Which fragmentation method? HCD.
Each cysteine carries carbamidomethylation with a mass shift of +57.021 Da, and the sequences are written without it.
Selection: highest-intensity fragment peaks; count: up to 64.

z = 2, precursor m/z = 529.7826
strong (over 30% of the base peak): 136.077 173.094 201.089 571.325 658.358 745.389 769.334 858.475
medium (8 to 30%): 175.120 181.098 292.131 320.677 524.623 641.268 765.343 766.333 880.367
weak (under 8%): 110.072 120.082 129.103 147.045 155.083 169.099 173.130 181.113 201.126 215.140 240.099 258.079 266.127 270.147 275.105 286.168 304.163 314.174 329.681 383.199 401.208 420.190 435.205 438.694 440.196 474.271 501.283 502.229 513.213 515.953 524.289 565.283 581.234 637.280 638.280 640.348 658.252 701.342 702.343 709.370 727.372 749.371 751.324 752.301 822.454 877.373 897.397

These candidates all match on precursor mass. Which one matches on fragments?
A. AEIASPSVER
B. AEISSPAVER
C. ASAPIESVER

(B)

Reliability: 0.99
Marked peaks: {"y1": 175.12, "y2": 304.16, "y4": 474.27, "y5": 571.33, "y5²⁺": 286.17, "y6": 658.36, "y6²⁺": 329.68, "y7": 745.39, "y8": 858.48, "b2": 201.09, "b3": 314.17, "b4": 401.21, "y6-H2O": 640.35, "y6-H2O²⁺": 320.68, "y7-H2O": 727.37, "b4-H2O": 383.20, "a2": 173.09, "internal-PA": 169.10, "internal-IS-CO": 173.13, "internal-IS": 201.13}